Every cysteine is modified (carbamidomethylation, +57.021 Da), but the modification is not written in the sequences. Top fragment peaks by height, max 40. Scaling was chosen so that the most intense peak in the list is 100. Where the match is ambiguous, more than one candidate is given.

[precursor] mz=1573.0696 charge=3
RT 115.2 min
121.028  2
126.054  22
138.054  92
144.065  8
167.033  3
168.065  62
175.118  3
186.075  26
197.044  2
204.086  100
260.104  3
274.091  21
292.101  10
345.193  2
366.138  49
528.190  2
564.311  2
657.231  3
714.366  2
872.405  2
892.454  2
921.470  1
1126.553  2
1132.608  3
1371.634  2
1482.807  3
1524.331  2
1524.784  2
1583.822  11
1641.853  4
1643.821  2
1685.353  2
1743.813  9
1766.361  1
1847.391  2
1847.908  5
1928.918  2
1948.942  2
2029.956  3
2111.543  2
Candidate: no reliable match
Measured neutral mass: 4716.187 Da

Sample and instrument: Species listed for the study: Mycobacterium tuberculosis and Homo sapiens. Sample conditions: extract: FASP tryptic digest. Proteins were cut into peptides with trypsin. Setup: Q Exactive, HCD.